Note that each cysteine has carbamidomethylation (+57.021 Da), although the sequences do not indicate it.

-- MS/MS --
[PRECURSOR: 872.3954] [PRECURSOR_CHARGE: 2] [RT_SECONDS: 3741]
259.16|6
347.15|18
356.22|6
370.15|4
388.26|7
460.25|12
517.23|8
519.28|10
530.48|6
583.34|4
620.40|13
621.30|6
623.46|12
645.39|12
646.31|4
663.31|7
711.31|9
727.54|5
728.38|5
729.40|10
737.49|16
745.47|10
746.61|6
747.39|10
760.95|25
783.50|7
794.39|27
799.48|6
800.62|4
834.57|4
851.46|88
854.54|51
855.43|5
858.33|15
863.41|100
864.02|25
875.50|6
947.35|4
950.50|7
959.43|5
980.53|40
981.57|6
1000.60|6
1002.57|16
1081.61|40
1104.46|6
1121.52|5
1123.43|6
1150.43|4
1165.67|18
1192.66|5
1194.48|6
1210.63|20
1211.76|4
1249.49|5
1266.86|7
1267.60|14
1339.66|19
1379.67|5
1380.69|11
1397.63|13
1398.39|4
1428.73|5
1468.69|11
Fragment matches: y3 (347.15); y4 (460.25); y5 (623.46); y6 (737.49); y7 (794.39); y8 (851.46); y9 (980.53); y10 (1081.61); y11 (1210.63); y12 (1339.66); y13 (1468.69); b5 (663.31); b8 (950.50); b10 (1121.52); b12 (1397.63); y11-H2O (1192.66); b2-NH3 (259.16); b3-NH3 (388.26); b4-NH3 (517.23); b5-H2O (645.39); b6-NH3 (747.39); b7-H2O (875.50); b10-NH3 (1104.46); b11-NH3 (1267.60); b12-H2O (1379.67); b12-NH3 (1380.69); precursor-H2O++ (863.41); y9 isotope (981.57); y11 isotope (1211.76)
Candidate: QFEEETEGGNYITAR (very strong, 99%)
Elemental formula: C74H110N20O29
Precursor error: +0.9 ppm
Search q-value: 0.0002
Source protein: Septation ring formation regulator EzrA (ezrA, O34894)
Location: 181-195
Order not shown by the fragments: Q1-F2, T13-R15

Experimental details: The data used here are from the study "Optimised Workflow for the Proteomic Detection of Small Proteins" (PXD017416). The sample under study is from Bacillus subtilis subsp. subtilis str. 168. Sample conditions: strain: 168 trp+; material: cells; extract: trypsin digest; method: LTQ Orbitrap Elite, CID. Digestion of the proteins employed trypsin. Tandem mass spectra were obtained by CID. Fragments were measured at unit resolution, so match them within 0.5 m/z.